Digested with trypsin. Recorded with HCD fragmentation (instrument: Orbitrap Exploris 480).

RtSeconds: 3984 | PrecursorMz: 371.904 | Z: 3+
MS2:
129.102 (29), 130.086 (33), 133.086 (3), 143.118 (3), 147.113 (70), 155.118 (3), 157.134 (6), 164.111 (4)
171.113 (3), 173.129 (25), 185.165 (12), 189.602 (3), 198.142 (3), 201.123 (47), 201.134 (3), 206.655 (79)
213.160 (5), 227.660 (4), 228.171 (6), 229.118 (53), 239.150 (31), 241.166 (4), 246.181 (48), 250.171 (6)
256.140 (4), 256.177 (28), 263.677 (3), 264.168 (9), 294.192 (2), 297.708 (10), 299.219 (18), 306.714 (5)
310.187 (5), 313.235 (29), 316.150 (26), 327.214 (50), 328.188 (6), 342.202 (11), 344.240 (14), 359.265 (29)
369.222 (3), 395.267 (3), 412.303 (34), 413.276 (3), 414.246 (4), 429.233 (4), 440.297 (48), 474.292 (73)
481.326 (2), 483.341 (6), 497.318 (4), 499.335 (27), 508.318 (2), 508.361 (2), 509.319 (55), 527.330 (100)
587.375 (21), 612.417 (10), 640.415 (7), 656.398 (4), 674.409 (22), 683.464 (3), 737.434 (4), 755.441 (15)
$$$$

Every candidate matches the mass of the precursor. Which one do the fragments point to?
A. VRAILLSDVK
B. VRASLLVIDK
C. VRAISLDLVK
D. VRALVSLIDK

C (VRAISLDLVK). Count of matched b and y ions: 7 for A, 11 for B, 15 for C and 6 for D.

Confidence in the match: confident
Labelled peaks: y1-H2O (129.102), y1-NH3 (130.086), y1 (147.113), b3++ (164.111), internal IS-CO (173.129), internal LV-CO (185.165), internal IS (201.123), internal LV (213.160), y2-H2O (228.171), internal LD (229.118), b2-NH3 (239.150), y2 (246.181), b2 (256.177), b5++ (264.168), y5++ (294.192), a3 (299.219), b3-NH3 (310.187), internal SLD (316.150), b3 (327.214), internal DLV (328.188), internal LDL (342.202), y3 (359.265), b7-H2O++ (369.222), a4 (412.303), internal ISLD (429.233), b4 (440.297), y4 (474.292), a5 (499.335), b5-H2O (509.319), b5 (527.330), y5 (587.375), a6 (612.417), b6 (640.415), y6-H2O (656.398), y6 (674.409), b7-H2O (737.434), b7 (755.441)